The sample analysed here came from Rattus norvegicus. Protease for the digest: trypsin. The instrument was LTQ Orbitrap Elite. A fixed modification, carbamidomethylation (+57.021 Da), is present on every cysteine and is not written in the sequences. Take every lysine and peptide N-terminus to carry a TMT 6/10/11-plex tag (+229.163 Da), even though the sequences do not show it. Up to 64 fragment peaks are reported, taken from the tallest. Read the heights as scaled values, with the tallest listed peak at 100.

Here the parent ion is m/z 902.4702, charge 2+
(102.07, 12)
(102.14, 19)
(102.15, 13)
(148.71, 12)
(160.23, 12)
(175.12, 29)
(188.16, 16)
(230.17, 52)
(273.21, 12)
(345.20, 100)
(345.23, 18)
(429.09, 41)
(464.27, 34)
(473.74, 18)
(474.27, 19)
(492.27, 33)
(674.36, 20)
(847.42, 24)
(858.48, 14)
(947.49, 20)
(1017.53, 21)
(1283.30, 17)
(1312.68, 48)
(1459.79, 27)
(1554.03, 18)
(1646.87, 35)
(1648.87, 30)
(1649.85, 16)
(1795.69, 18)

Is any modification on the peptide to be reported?
No reportable modification.

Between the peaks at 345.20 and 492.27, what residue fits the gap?
The two peaks differ by 147.07; this matches phenylalanine (F), residue mass 147.07.

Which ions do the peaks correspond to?
* 175.12 = y1
* 230.17 = tag ion
* 345.20 = b1
* 345.23 = y3
* 464.27 = a2
* 474.27 = y4
* 492.27 = b2
* 674.36 = y6
* 847.42 = b5
* 858.48 = y8
* 1017.53 = b7
* 1312.68 = y12

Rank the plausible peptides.
DFPEEVAIAEELGR
Confidence: 99%
Also possible: n/a

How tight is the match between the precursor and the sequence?
Calculation gives m/z 902.4699, hence an error of +0.3 ppm.